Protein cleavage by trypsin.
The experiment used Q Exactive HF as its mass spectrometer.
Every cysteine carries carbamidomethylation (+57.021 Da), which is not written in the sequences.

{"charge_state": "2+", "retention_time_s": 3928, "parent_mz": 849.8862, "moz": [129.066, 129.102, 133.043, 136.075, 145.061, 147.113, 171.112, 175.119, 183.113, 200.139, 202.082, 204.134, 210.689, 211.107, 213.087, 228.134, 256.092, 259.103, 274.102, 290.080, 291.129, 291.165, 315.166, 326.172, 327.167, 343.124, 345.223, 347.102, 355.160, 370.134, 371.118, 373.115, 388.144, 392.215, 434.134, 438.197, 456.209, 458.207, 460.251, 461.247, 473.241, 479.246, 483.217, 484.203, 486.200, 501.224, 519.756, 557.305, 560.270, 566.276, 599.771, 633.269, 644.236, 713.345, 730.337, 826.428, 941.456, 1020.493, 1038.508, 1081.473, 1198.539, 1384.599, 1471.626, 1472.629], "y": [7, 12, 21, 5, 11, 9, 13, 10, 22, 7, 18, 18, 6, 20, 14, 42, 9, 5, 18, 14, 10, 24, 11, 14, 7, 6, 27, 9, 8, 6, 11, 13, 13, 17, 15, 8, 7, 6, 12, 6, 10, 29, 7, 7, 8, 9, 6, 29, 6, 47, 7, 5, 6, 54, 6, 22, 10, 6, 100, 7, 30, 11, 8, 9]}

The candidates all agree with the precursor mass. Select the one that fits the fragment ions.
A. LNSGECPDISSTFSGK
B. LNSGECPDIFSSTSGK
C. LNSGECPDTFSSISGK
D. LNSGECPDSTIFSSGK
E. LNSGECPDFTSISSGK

B, i.e. LNSGECPDIFSSTSGK. A count of matched b and y ions gives 15 for A, 18 for B, 14 for C, 14 for D and 14 for E.

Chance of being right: 99%
Ions assigned: 147.11 y1, 204.13 y2, 291.17 y3, 392.22 y4, 479.25 y5, 566.28 y6, 713.35 y7, 826.43 y8, 941.46 y9, 1038.51 y10, 519.76 y10²⁺, 1198.54 y11, 599.77 y11²⁺, 1384.60 y13, 1471.63 y14, 228.13 b2, 315.17 b3, 501.22 b5, 129.10 y1-H2O, 1020.49 y10-H2O, 211.11 b2-NH3, 355.16 b4-NH3, 483.22 b5-H2O, 484.20 b5-NH3, 644.24 b6-NH3, 200.14 a2, 473.24 a5, 145.06 int. SG, 202.08 int. NS, 213.09 int. PD, 256.09 int. SGE-H2O, 259.10 int. NSG, 274.10 int. SGE, 290.08 int. EC, 326.17 int. PDI, 347.10 int. GEC, 373.12 int. CPD, 388.14 int. NSGE, 434.13 int. SGEC, 486.20 int. CPDI, 560.27 int. PDIFS, 133.04 imm. C(cam), 1472.63 y14 iso1